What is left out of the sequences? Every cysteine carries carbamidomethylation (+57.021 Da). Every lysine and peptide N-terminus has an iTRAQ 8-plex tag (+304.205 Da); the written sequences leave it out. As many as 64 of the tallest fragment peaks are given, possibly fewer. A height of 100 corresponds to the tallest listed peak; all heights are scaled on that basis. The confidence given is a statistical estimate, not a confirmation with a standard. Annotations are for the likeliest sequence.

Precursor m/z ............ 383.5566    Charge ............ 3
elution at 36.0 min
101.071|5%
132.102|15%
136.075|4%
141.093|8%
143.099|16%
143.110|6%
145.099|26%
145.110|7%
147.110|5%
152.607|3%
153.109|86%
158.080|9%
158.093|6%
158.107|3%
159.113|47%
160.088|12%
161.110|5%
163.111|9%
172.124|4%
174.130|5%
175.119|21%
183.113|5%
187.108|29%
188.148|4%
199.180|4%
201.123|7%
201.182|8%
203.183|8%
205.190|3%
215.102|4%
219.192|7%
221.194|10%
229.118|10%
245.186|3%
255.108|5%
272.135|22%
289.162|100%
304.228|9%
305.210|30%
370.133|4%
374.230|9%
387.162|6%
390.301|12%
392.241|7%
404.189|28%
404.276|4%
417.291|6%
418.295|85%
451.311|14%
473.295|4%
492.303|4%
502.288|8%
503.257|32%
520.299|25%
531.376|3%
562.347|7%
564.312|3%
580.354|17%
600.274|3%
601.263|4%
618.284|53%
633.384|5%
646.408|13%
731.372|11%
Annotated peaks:
  175.119 y1
  289.162 y2
  404.189 y3
  503.257 y4
  618.284 y5
  731.372 y6
  418.295 b1
  531.376 b2
  646.408 b3
  158.093 y1-NH3
  272.135 y2-NH3
  387.162 y3-NH3
  600.274 y5-H2O
  601.263 y5-NH3
  390.301 a1
  187.108 internal-DV-CO
  201.123 internal-LD-CO
  215.102 internal-DV
  229.118 internal-LD
  305.210 whole tag
Candidate peptides: {"LLDVDNR": "99%"}
PTMs: only the fixed ones | Elemental formula: C42[13C]7H85N14[15N]O16 | Theoretical neutral mass: 1147.6504 Da | Matched intensity: 51% | Cleavages seen: 6 of 6 | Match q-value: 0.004 | Protein match: Cytochrome c oxidase subunit 2 (COX2, A6YIJ5) | Location: 135-141 | Protein's organism: Penaeus vannamei | Residues whose order the peaks leave open: none

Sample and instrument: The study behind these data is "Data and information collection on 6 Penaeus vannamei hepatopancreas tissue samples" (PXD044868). Origin (species): Penaeus vannamei. The sample: material: hepatopancreas; treatment: white spot syndrome virus infection; time: 12 h post infection. Proteolytic enzyme: trypsin. Source instrument: Q Exactive HF.